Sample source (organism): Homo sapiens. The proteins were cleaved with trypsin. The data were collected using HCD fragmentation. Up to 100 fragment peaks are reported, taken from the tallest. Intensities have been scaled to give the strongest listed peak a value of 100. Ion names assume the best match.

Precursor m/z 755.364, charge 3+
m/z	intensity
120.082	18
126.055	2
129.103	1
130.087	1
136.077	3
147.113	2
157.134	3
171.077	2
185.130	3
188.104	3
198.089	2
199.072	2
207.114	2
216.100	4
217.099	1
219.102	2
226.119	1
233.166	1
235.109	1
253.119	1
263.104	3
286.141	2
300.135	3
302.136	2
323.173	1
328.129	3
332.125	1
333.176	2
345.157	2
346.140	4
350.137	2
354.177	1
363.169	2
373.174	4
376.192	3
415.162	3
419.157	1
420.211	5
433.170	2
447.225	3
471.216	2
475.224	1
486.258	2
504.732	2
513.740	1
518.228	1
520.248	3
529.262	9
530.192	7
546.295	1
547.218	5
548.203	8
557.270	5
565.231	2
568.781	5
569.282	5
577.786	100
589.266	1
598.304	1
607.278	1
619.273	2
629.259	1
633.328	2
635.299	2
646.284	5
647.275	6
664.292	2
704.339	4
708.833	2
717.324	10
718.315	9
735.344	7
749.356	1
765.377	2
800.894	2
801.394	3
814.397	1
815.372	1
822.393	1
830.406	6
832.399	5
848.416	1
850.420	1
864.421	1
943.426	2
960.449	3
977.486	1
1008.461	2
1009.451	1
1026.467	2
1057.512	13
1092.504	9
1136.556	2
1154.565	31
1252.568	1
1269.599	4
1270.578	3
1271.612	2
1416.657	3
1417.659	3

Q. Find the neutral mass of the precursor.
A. That works out to 2263.070 Da: (m/z − 1.00728) × 3.

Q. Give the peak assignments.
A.
y1	147.113
y3	333.176
y4	420.211
y5	557.270
y6	704.339
y7	832.399
y8	960.449
y9	1057.512
y9++	529.262
y10	1154.565
y10++	577.786
y11	1269.599
y11++	635.299
y12	1416.657
y12++	708.833
y13++	765.377
y14++	800.894
y15++	850.420
b2	216.100
b3	363.169
b5	565.231
b6	664.292
b7	735.344
b8	848.416
y1-H2O	129.103
y1-NH3	130.087
y7-H2O	814.397
y7-NH3	815.372
y8-NH3	943.426
y9-H2O++	520.248
y10-H2O	1136.556
y10-H2O++	568.781
y11-NH3	1252.568
b2-H2O	198.089
b2-NH3	199.072
b3-H2O	345.157
b3-NH3	346.140
b4-NH3	433.170
b5-H2O	547.218
b5-NH3	548.203
b6-H2O	646.284
b6-NH3	647.275
b7-H2O	717.324
b7-NH3	718.315
b8-H2O	830.406
b9-H2O	977.486
b10-H2O	1092.504
a2	188.104
parent-H2O+++	749.356
int AI-CO	157.134
int AI	185.130
int SF-CO	207.114
int SF-H2O	217.099
int PQ	226.119
int SF	235.109
int FD	263.104
int DVA	286.141
int SDV	302.136
int PPQ	323.173
int FSD-H2O	332.125
int FSD	350.137
int PQQ	354.177
int SDVA	373.174
int AIFD	447.225
int PPQQF	598.304
F immonium	120.082
y10-H2O++ 13C	569.282
y14++ 13C	801.394
y12 13C	1417.659

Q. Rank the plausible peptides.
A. {"QSFSDVAIFDPPQQFHSGEK": 0.99}